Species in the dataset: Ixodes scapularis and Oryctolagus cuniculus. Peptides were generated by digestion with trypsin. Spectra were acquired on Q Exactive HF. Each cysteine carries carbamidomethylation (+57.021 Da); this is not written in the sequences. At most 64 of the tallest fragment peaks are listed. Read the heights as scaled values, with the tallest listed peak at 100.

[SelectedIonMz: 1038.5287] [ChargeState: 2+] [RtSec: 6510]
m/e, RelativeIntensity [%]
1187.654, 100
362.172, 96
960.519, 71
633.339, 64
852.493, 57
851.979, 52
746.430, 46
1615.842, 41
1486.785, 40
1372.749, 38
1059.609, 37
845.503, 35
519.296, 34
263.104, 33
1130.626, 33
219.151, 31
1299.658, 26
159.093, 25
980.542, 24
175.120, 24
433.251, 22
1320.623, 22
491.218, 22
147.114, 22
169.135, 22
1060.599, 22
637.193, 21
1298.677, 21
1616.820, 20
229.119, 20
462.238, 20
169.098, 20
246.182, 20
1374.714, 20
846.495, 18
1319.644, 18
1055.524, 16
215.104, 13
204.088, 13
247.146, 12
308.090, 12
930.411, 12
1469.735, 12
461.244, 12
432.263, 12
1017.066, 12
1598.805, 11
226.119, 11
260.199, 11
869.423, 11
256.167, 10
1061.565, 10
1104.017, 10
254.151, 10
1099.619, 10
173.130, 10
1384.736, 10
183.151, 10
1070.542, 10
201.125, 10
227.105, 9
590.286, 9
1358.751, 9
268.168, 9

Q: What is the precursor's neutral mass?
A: Subtract 1.00728 from the m/z and multiply the result by 2: 2075.043 Da.

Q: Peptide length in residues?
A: Its length is 19 residues.

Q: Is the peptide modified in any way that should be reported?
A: No, none to report.

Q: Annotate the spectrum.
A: 147.114 y1 +K, 246.182 y2 +V, 432.263 y3 +W, 519.296 y4 +S, 633.339 y5 +N, 746.430 y6 +I, 845.503 y7 +V, 960.519 y8 +D, 1130.626 y10 +AV, 1187.654 y11 +G, 1486.785 y14 +NGQ, 215.104 b2 +VD, 362.172 b3 +F, 461.244 b4 +V, 590.286 b5 +E, 1298.677 y12-NH3, 1469.735 y14-NH3, 1598.805 y15-NH3, 201.125 int(VE-CO), 219.151 int(FV-CO), 229.119 int(VE), 247.146 int(FV), 263.104 int(DF), 491.218 int(DFVE), 159.093 imm. W

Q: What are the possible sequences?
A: VDFVENGQGAVDVINSWVK
Confidence: 99%

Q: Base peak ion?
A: You are looking at y11 at m/z 1187.654, which corresponds to the last 11 residues (GAVDVINSWVK), charge 1+.

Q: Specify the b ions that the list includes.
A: b2, b3, b4 and b5.

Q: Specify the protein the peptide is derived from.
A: Secreted salivary gland peptide, putative (IscW_ISCW023620, B7QL34, Ixodes scapularis), residues 140 to 158 (not unique: other genes encoding it, 2).

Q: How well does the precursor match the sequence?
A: Calculated m/z 1038.5235 implies an error of +5.0 ppm.